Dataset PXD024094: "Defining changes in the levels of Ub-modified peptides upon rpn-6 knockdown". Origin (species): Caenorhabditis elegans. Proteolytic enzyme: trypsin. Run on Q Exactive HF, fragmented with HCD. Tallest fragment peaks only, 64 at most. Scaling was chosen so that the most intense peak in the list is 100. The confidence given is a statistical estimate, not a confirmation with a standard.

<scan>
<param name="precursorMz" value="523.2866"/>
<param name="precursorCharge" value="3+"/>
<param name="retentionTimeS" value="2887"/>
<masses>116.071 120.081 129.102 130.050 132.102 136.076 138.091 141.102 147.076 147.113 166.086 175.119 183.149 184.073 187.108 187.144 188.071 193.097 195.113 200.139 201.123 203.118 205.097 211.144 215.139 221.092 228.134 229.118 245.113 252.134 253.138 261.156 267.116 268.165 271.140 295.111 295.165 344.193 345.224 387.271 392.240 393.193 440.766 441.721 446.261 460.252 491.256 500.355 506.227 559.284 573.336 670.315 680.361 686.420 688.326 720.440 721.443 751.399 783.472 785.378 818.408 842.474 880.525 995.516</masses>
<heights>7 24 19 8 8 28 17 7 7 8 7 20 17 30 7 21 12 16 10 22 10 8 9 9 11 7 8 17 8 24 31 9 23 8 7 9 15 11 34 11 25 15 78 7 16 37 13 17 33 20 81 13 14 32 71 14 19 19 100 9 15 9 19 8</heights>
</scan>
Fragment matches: y1 +R (175.12); y3 +VA (345.22); y4 +D (460.25); y5 +I (573.34); y6 +I (686.42); y7 +P (783.47); y7++ (392.24); y8 +P (880.53); y8++ (440.77); b2 +K[GG]T (344.19); b4 +SQ (559.28); b5 +E (688.33); b6 +P (785.38); b6++ (393.19); b7++ +P (441.72); b8 +I (995.52); b4-H2O++ (271.14); b5-H2O (670.32); PI-CO internal (183.15); PP internal (195.11); ID-CO internal (201.12); PI internal (211.14); ID internal (229.12)
Matches:
  K[GG]TSQEPPIIDVAR	confident, 99%
Modified residues: a diglycine remnant of ubiquitin on K1; Chemical formula: C67H114N20O23; Mass error: +0.9 ppm; Bonds covered: 9 of 12; Measured neutral mass: 1566.838 Da